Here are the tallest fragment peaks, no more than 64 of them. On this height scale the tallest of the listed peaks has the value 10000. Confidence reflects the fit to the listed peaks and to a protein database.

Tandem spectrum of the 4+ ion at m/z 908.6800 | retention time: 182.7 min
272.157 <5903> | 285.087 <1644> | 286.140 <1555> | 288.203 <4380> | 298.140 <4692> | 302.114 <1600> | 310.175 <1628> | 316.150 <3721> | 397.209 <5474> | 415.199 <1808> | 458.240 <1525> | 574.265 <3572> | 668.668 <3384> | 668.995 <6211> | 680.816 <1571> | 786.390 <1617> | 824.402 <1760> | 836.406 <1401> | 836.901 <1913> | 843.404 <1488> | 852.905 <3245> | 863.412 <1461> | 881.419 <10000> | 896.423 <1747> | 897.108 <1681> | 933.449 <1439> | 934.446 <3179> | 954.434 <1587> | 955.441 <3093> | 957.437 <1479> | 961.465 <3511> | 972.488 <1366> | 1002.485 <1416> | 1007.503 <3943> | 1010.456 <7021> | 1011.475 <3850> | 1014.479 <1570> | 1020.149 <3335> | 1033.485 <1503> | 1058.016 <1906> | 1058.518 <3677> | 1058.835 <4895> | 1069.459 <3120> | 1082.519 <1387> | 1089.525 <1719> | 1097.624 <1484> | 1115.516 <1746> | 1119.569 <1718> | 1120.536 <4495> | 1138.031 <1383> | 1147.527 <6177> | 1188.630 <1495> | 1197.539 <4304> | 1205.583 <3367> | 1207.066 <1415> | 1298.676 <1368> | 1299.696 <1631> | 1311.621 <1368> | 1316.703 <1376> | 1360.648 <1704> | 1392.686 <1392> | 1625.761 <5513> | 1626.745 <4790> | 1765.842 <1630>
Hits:
* SALWDSGLDYLHGTGHGVGSFLNVHEGPC(+57.02)GISYK selected as M+1 (low, 50%)
* SALWDSGLDYLHGTGHGVGSFLN(+0.98)VHEGPC(+57.02)GISYK (low, 40%)
Source protein: Xaa-Pro aminopeptidase 1 (XPNPEP1, Q9NQW7)
Measured neutral mass: 3630.691 Da (M+1 peak)
Annotated peaks, taking the likeliest candidate: b3 at 272.157 | GLD internal at 286.140 | y2 at 310.175 | y3 at 397.209 | LWD internal at 415.199 | b4 at 458.240 | y10++ at 574.265 | y12++ at 680.816 | y7 at 824.402 | y8-H2O at 863.412 | y8 at 881.419 | y26+++ at 934.446 | y9 at 1010.456 | y29+++ at 1020.149 | y20++ at 1058.016 | y20++ M+1 at 1058.518 | y31+++ at 1120.536 | y10 at 1147.527 | y23++ at 1205.583 | y12 at 1360.648

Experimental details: Taxonomy: Homo sapiens. Sample details: material: colon mucosa biopsy (sigmoid); clinical group: ulcerative colitis (non-inflamed tissue); method: nanoLC C18, Q Exactive Plus, positive DDA, label-free. The protein sample was treated with trypsin for digestion. Fragmentation: HCD.